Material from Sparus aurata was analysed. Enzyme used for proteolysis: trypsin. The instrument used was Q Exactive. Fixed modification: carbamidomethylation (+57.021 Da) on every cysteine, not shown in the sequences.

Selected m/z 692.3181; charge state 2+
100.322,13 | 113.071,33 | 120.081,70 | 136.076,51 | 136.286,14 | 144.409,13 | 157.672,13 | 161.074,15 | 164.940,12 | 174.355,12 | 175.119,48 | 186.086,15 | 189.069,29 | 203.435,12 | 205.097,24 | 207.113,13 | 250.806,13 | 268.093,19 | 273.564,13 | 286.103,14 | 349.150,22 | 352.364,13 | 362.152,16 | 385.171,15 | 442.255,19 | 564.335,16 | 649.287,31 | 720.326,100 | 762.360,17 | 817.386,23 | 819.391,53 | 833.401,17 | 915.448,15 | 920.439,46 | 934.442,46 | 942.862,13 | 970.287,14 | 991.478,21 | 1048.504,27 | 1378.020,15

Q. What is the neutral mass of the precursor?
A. Evaluating 2 × (m/z − 1.00728) gives 1382.622 Da.

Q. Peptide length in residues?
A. 14 residues in total.

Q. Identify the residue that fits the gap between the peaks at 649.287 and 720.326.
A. Peak-to-peak difference 71.039; matches alanine (A), residue mass 71.037.

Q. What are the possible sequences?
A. GMFGATVANSGSER
Posterior probability: 99%

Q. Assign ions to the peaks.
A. 175.119 -> y1, 649.287 -> y6, 720.326 -> y7, 819.391 -> y8, 920.439 -> y9, 991.478 -> y10, 1048.504 -> y11, 189.069 -> b2, 161.074 -> a2, 186.086 -> int AN, 205.097 -> int FG, 120.081 -> imm F

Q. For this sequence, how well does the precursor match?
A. m/z (calc) = 692.3197; error = -2.3 ppm.

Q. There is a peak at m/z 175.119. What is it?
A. That peak, m/z 175.119, is y1: the last residue (R), charge 1+.